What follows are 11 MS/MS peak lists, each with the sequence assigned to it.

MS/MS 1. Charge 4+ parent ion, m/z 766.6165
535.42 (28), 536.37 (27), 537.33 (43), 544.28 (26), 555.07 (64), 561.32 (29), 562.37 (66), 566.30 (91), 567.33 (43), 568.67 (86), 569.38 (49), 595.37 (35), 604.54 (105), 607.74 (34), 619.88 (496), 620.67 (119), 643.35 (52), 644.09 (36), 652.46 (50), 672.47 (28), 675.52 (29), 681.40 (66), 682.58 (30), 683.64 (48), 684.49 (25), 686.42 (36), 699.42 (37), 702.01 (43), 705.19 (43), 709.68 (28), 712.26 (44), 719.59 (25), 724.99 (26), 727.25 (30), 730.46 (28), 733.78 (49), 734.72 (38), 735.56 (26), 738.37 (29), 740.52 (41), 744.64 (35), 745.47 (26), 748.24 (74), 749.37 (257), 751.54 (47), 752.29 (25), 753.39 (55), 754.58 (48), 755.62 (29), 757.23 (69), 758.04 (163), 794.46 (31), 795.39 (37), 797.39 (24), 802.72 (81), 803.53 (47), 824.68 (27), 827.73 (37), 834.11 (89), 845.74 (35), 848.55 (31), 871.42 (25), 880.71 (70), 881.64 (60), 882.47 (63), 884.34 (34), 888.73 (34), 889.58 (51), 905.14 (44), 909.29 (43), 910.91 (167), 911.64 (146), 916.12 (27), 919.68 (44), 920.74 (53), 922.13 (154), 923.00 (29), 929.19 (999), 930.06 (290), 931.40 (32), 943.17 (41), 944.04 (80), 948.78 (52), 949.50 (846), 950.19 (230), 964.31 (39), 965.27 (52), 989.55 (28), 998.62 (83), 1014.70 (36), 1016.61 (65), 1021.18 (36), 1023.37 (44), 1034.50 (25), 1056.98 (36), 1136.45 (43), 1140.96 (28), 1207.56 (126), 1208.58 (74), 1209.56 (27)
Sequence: AFDSYRGPELAPGVHVQSDKDIDNYNR
ID confidence: 99%
PTMs: none; Formula: C133H199N39O45; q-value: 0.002; Order taken from the database: A1-F2, S4-G7, P8-A11, P12-V14, H15-D21, I22-D23, N24-R27
Peak annotations: y16²⁺ (929.19), y25³⁺ (949.50), y16³⁺ (619.88), y24³⁺ (910.91), b11 (1207.56), b11²⁺ (604.54), y4 (566.30), y14³⁺ or b10²⁺ (568.67), y13²⁺ (802.72), b11 isotope (1208.58), y4 isotope (567.33), y6 (794.46), b7 (797.39)

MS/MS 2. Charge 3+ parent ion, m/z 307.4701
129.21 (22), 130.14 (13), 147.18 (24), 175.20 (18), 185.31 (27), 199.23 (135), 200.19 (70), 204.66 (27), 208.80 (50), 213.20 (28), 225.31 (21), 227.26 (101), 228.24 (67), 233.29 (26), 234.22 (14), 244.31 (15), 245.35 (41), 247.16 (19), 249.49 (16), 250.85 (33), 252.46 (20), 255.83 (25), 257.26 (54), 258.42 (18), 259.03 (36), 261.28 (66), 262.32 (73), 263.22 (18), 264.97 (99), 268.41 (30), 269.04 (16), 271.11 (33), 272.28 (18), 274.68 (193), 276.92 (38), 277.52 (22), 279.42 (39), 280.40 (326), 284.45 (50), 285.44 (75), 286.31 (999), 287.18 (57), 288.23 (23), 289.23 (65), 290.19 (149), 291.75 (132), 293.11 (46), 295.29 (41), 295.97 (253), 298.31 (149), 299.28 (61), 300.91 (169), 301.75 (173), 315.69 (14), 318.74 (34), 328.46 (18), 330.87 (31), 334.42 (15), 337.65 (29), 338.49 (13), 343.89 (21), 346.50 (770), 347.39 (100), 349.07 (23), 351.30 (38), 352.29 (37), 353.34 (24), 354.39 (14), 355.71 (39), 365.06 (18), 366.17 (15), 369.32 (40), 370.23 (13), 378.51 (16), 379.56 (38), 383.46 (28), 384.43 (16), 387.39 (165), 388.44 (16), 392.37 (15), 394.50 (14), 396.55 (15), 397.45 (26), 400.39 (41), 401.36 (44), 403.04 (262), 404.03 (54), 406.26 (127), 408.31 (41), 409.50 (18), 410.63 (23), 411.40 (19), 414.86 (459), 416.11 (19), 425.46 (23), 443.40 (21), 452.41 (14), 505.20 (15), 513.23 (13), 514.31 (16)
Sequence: M(ox)HLDM(ox)NK
ID confidence: 85%
PTMs: oxidation on M1 and oxidation on M5; Formula: C36H61N11O13S2; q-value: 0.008; Organism: Magallana gigas; Order taken from the database: H2-N6
Peak annotations: prec-H2O³⁺ (301.75), y6²⁺ (387.39), y1 (147.18)

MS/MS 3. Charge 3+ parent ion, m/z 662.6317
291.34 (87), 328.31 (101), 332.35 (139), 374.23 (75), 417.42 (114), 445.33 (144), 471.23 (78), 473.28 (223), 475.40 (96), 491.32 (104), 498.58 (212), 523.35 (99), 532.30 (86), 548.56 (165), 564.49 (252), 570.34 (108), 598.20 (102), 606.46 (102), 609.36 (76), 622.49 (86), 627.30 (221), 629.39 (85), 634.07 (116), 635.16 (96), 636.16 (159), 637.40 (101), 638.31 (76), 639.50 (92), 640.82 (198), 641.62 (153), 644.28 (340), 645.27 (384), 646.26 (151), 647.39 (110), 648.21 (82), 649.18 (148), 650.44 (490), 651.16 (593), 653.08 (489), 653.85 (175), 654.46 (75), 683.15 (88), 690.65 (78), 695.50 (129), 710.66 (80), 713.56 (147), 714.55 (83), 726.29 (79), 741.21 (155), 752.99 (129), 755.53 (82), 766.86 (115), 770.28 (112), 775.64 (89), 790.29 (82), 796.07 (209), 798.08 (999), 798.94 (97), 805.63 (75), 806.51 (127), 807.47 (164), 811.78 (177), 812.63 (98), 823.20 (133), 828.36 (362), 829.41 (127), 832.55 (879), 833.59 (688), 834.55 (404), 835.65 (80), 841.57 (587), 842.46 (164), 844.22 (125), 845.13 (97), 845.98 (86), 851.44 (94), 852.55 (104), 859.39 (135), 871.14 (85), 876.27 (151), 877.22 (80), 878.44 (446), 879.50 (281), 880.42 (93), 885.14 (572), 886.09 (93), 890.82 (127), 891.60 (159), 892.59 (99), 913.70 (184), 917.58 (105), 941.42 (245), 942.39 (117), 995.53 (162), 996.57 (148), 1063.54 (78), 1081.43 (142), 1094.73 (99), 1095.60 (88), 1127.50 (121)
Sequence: C(cam)GSSPALWWIDDQGHEK
ID confidence: 99%
PTMs: carbamidomethylation on C1; Formula: C87H124N24O28S; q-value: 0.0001; Order taken from the database: P5-W8, Q13-K17
Peak annotations: y13²⁺ (798.08), y14²⁺ (841.57), y15²⁺ (885.14), y7 (828.36), y9²⁺ (564.49), y8 (941.42), y16²⁺ (913.70), b8 (859.39), y7 isotope (829.41), y9 (1127.50), y8 isotope (942.39), y5 (598.20), b9²⁺ (523.35), y16³⁺ (609.36), b4-H2O (374.23)

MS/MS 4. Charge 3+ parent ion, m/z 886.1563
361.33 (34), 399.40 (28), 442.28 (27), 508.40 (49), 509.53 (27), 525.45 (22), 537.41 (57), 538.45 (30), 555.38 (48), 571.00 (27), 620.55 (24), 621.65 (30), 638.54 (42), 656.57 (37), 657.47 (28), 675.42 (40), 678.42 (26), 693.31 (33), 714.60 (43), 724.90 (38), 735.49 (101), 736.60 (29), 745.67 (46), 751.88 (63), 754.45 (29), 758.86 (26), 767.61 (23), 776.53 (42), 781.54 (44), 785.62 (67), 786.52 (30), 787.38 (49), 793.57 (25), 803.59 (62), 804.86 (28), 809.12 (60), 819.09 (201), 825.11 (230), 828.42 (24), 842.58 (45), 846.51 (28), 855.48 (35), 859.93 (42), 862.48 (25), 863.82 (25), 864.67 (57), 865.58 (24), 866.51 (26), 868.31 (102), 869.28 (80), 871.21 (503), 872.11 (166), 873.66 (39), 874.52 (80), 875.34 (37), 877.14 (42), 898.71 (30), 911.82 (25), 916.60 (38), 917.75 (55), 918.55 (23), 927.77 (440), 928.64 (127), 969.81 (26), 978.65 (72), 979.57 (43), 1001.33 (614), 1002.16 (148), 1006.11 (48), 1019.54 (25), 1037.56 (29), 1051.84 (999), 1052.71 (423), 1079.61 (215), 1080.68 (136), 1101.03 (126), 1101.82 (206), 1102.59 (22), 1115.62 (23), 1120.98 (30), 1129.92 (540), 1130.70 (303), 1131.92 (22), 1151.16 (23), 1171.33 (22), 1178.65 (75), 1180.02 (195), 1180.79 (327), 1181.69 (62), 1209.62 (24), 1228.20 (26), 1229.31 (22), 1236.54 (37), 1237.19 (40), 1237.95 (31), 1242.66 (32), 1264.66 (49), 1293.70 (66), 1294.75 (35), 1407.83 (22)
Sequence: IALTGVTFLPTDESAPSKQELLVAR
ID confidence: 99%
PTMs: none; Formula: C119H198N30O38; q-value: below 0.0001; Organism: Magallana gigas; Order taken from the database: I1-A2, P10-K18, Q19-R25
Peak annotations: y19²⁺ (1051.84), y18²⁺ (1001.33), y21²⁺ (1129.92), y16²⁺ (871.21), y17²⁺ (927.77), y23³⁺ (825.11), y22²⁺ (1180.02), y20²⁺ (1101.03), b8 (803.59), b6 (555.38), b9 (916.60), b4 (399.40), y7 (828.42)

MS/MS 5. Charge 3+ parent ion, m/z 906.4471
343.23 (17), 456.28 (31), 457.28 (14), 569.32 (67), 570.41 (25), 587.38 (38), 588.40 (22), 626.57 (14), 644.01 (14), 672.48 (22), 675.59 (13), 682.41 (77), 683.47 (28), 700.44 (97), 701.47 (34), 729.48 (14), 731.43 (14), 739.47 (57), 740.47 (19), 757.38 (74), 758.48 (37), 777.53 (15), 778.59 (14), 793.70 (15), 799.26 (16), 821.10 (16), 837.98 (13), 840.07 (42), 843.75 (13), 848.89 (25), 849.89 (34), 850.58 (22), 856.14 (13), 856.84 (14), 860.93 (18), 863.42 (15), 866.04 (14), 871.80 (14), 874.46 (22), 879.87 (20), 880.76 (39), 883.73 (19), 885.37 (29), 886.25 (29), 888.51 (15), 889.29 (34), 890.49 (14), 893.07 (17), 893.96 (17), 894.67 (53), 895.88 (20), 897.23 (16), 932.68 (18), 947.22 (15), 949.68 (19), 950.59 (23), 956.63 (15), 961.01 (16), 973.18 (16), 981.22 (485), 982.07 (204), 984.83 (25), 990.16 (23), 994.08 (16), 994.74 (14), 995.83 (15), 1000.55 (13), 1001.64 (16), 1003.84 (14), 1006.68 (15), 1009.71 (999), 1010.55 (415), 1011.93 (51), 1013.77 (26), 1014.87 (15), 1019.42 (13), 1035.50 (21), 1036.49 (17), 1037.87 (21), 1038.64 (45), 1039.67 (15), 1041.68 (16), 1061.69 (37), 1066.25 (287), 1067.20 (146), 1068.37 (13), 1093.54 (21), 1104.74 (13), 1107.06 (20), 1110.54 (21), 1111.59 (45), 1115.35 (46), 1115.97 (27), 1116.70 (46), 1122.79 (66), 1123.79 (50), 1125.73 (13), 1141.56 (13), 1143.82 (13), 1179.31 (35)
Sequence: SLC(cam)LLLGPDFC(cam)TDIITVETADHAR
ID confidence: 90%
PTMs: carbamidomethylation on C3 and carbamidomethylation on C11; Formula: C117H189N31O39S2; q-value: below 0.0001; Organism: Magallana gigas; Order taken from the database: S1-C3, P8-F10, C11-A20, D21-R24
Peak annotations: y18²⁺ (1009.71), y17²⁺ (981.22), y19²⁺ or b19-H2O²⁺ (1066.25), b6 (700.44), b6-H2O (682.41), b7 (757.38), y20²⁺ (1122.79), b7-H2O (739.47), b10 (1116.70), b5 (587.38), b7 isotope (758.48), y21²⁺ (1179.31), b6 isotope (701.47), b4-H2O (456.28), b6-H2O isotope (683.47), a6 (672.48), b20²⁺ (1110.54), b7-H2O isotope (740.47)

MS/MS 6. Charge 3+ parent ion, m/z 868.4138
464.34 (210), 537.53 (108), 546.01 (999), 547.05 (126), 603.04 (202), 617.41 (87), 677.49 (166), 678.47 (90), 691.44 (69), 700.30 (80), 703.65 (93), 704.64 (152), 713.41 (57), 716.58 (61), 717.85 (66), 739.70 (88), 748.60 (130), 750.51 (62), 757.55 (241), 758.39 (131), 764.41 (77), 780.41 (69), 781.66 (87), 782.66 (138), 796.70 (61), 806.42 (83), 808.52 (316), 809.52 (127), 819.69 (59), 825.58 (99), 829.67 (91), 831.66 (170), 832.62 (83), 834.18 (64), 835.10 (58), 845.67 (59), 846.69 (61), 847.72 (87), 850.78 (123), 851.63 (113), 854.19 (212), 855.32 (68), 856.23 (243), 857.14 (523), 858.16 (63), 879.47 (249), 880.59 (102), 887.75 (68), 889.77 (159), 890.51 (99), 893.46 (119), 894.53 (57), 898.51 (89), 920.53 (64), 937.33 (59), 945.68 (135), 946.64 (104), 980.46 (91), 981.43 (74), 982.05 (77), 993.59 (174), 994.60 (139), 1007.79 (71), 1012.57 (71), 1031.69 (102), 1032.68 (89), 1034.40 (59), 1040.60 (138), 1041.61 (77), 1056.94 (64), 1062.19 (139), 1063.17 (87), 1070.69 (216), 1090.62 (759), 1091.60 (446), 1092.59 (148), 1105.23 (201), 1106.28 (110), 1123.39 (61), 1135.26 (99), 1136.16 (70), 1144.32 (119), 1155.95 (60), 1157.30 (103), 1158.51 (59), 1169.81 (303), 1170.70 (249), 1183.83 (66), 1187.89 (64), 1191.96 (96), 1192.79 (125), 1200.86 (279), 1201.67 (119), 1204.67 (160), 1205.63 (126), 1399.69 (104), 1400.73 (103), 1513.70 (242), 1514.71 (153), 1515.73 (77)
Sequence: LKEMDFEFETENPNAMNVFIGK
ID confidence: 99%
PTMs: none; Formula: C116H175N27O37S2; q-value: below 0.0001; Organism: Magallana gigas; Order taken from the database: L1-D5, T10-E11, N17-V18, G21-K22
Peak annotations: y10²⁺ (546.01), y10 (1090.62), y10 isotope (1091.60), y7 (808.52), b20²⁺ (1200.86), y8 (879.47), y15²⁺ (856.23), b12 (1513.70), b12²⁺ (757.55), b18²⁺ (1070.69), y4 (464.34), y11²⁺ (603.04), y9 (993.59), y6 (677.49), y11 (1204.67), b12 isotope (1514.71), y9 isotope (994.60), b8 (1040.60), y14²⁺ (782.66), y7 isotope (809.52), y11 isotope (1205.63), b19²⁺ (1144.32), b7 (893.46), b11 (1399.69), b11 isotope (1400.73), y8 isotope (880.59), y6 isotope (678.47), b15²⁺ (898.51), b5 (617.41), b11²⁺ (700.30), b6 (764.41), b8 isotope (1041.61), b11-H2O²⁺ (691.44), y13²⁺ (717.85), y16²⁺ (920.53), b7 isotope (894.53)

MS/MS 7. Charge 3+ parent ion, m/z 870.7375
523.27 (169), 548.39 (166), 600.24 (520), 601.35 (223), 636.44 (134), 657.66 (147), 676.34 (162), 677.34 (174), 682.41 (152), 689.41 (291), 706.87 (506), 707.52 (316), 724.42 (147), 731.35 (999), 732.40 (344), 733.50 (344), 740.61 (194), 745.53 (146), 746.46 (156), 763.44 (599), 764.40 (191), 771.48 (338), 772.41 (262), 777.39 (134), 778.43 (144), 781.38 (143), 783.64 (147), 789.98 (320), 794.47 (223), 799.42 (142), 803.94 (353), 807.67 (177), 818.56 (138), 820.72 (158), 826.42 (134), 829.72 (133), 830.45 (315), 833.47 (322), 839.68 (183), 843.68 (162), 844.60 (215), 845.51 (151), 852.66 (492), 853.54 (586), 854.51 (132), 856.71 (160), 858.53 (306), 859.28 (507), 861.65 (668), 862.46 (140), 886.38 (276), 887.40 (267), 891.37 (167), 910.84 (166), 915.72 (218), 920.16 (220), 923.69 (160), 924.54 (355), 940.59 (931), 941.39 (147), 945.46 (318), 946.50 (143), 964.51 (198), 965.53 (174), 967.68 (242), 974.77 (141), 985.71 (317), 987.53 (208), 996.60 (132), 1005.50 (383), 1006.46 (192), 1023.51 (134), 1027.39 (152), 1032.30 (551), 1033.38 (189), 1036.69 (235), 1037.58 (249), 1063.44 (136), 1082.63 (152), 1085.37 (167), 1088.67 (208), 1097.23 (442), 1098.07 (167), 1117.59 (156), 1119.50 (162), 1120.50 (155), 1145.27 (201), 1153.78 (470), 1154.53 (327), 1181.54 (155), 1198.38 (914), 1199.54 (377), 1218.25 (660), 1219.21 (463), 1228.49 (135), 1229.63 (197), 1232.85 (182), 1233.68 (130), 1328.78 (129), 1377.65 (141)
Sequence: VYC(cam)ENQC(cam)MLPIGLSDVPGEAMVK
ID confidence: 90%
PTMs: carbamidomethylation on C3 and carbamidomethylation on C7; Formula: C111H180N28O36S4; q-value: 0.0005; Order taken from the database: V1-M8, P10-G12, P17-A20, M21-K23
Peak annotations: y7 (731.35), b16²⁺ (940.59), b9 (1198.38), y15²⁺ (763.44), y10 (1032.30), y14²⁺ (706.87), b9 isotope (1199.54), y7 isotope (732.40), b12²⁺ (733.50), b14²⁺ (833.47), b13²⁺ (789.98), y9 (945.46), y8 (830.45), y10 isotope (1033.38), b8 (1085.37), b20²⁺ (1117.59), y9 isotope (946.50)

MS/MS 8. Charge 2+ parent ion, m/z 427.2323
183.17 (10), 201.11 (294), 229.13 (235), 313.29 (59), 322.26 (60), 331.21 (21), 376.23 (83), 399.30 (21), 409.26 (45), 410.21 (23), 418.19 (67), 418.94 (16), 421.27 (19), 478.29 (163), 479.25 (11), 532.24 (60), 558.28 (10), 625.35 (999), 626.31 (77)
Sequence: DIFGVFR
ID confidence: 99%
PTMs: none; Formula: C41H60N10O10; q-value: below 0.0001; Order taken from the database: D1-I2, F6-R7
Peak annotations: y5 (625.35), a2 (201.11), b2 (229.13), y4 (478.29), b3 (376.23), y5 isotope (626.31), prec-H2O²⁺ (418.19), y2 (322.26), b5 (532.24), y5²⁺ (313.29), y3 (421.27), y4 isotope (479.25)

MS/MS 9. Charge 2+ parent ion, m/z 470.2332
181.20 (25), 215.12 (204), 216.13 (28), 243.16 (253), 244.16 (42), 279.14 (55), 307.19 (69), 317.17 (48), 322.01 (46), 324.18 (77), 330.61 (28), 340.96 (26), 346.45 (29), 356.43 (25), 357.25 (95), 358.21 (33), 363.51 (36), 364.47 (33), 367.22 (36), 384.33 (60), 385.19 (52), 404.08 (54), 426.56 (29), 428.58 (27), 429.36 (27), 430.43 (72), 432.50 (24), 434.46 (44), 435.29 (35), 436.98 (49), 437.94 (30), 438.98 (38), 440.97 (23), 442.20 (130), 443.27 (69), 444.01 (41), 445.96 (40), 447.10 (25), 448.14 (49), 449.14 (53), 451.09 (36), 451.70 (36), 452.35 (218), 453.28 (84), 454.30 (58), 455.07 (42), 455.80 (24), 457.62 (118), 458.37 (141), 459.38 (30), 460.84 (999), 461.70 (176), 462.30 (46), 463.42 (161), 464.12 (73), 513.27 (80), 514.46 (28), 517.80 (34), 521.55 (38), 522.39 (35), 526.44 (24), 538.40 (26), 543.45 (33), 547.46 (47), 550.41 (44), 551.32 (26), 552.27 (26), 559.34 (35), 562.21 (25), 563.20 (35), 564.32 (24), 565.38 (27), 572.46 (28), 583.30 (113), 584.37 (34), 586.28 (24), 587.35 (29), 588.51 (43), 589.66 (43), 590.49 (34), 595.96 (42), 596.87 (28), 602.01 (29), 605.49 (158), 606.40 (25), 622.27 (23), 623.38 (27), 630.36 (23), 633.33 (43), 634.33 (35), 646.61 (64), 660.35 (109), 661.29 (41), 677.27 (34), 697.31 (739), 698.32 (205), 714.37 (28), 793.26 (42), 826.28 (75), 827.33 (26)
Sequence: LENIYC(cam)K
ID confidence: 95%
PTMs: carbamidomethylation on C6; Formula: C41H66N10O13S; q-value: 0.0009; Order taken from the database: L1-E2, I4-Y5, C6-K7
Peak annotations: prec-H2O²⁺ (460.84), y5 (697.31), b2 (243.16), b4-H2O or y3-H2O (452.35), y5 isotope (698.32), a2 (215.12), y4 (583.30), b3 (357.25), y2 (307.19), b5 (633.33), y4 isotope (584.37), b3 isotope (358.21)

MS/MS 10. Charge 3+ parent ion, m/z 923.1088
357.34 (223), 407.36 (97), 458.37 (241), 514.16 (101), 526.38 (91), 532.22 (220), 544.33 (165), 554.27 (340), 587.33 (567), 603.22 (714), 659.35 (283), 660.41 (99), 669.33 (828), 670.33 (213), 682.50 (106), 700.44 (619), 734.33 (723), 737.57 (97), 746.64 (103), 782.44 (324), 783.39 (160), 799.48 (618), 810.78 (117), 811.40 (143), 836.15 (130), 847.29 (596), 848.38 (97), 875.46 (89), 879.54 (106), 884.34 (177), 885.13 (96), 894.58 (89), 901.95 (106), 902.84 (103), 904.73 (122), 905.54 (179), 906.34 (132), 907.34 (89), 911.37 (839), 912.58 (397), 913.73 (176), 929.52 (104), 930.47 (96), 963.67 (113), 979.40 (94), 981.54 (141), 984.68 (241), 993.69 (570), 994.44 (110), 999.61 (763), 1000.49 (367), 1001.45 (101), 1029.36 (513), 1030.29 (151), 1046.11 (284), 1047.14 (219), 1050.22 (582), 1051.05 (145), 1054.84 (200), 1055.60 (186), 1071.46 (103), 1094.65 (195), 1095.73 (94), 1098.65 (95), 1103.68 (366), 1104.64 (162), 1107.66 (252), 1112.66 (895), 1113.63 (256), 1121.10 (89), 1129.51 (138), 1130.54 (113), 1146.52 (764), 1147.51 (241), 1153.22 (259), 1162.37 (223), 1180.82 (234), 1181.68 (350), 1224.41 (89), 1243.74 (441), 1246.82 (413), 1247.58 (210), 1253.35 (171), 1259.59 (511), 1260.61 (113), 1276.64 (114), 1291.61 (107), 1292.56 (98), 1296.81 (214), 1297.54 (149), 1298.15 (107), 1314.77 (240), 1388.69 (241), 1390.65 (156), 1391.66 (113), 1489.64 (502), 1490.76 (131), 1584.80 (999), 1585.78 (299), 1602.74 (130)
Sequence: IMSIVDPNNSGYVTFEAFLDFMTR
ID confidence: 99%
PTMs: none; Formula: C125H187N29O38S2; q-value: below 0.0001; Organism: Magallana gigas; Order taken from the database: I1-I4, P7-S10, G11-Y12, E16-A17, T23-R24
Peak annotations: y19²⁺ (1112.66), y5 (669.33), b19²⁺ (1050.22), b18²⁺ (993.69), b22²⁺ (1246.82), y4 (554.27), y6 (782.44), b6 (659.35), b20²⁺ (1107.66), b9 or b18-H2O²⁺ (984.68), y20²⁺ (1162.37), y5 isotope (670.33), b5 (544.33), y6 isotope (783.39), b13 (1390.65), y9 (1129.51), y10 (1276.64), y9 isotope (1130.54), b13 isotope (1391.66), b12 (1291.61), y7 (929.52), b14²⁺ (746.64), b10 (1071.46), b6 isotope (660.41), b12 isotope (1292.56), y3 (407.36), b14-H2O²⁺ (737.57), b20-H2O²⁺ (1098.65), b5-H2O (526.38)

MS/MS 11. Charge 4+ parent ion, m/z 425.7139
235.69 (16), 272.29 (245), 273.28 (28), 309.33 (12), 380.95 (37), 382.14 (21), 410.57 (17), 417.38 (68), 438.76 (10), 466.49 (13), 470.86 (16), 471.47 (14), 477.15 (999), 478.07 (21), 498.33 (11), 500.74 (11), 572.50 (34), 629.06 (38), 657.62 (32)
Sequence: FGHGVFDFHVLGDPR
ID confidence: 90%
PTMs: none; Formula: C80H110N22O20; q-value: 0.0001; Order taken from the database: F1-D7, F8-V10, P14-R15
Peak annotations: b13³⁺ (477.15), y2 (272.29), b11²⁺ (629.06), b7²⁺ (380.95), b10²⁺ (572.50), b12²⁺ (657.62)

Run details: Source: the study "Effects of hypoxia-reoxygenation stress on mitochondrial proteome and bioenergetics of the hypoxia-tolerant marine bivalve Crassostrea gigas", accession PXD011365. The sample derives from Magallana gigas. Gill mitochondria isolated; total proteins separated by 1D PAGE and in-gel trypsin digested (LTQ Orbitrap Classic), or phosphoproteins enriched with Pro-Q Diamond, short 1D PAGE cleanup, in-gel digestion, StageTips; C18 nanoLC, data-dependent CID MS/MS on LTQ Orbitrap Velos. Peptides were generated by digestion with trypsin. The fragment scans are low resolution (about ±0.5 m/z).